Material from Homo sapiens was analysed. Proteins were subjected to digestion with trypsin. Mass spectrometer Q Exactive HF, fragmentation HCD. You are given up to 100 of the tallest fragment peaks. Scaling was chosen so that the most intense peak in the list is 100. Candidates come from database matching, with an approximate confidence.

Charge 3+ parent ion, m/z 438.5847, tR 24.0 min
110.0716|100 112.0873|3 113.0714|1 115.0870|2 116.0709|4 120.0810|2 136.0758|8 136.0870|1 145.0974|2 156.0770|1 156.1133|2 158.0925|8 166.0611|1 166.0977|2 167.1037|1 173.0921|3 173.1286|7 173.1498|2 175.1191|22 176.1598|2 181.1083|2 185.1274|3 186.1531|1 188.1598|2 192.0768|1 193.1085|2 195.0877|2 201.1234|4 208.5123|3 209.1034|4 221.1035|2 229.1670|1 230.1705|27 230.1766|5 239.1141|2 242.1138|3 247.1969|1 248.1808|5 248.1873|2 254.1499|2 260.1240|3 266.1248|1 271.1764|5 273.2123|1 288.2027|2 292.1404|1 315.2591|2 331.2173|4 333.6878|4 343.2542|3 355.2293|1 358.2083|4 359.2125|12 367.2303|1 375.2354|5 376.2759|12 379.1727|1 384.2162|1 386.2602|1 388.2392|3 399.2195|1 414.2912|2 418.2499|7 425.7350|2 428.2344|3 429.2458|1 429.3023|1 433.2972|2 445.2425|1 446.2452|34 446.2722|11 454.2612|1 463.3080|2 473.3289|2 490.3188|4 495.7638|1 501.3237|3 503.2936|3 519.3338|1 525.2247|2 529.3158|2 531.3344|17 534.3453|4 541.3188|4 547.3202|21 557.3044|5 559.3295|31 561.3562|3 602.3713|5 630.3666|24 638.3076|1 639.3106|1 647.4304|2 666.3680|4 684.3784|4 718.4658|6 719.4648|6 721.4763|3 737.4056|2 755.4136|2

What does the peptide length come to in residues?
It contains 10 residues.

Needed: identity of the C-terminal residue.
Arginine, symbol R.

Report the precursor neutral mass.
Using (m/z − 1.00728) × 3, the mass is 1312.732 Da.

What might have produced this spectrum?
[+229.1629]-ESLAHTASLR
Estimated confidence: 99%

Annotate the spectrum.
110.0716 is immonium H, 446.2452 is b2, 559.3295 is b3, 230.1705 is cleaved tag, 630.3666 is b4, 175.1191 is y1, 547.3202 is y5, 531.3344 is a3, 359.2125 is b1, 446.2722 is y4, 158.0925 is y1-NH3, 173.1286 is int(SL-CO), 418.2499 is a2, 375.2354 is y3, 271.1764 is y2-NH3, 602.3713 is a4, 333.6878 is y6-H2O++, 358.2083 is y3-NH3, 541.3188 is b3-H2O, 666.3680 is y6-H2O, 331.2173 is a1, 209.1034 is int(AH), 684.3784 is y6, 201.1234 is int(SL), 428.2344 is b2-H2O, 112.0873 is immonium R-NH3, 260.1240 is int(TAS), 242.1138 is int(TAS-H2O), 185.1274 is int(LA), 173.0921 is int(TA), 239.1141 is int(HT), 145.0974 is int(TA-CO), 181.1083 is int(AH-CO), 755.4136 is y7, 288.2027 is y2, 737.4056 is y7-H2O, 425.7350 is b6-H2O++, 221.1035 is int(HT-H2O), 384.2162 is b5++, 429.2458 is y4-NH3

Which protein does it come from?
TBC1 domain family member 2A (TBC1D2, Q9BYX2), residues 384 to 393.

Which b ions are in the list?
b1, b2, b3, b4 and b5.

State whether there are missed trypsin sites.
No missed cleavages.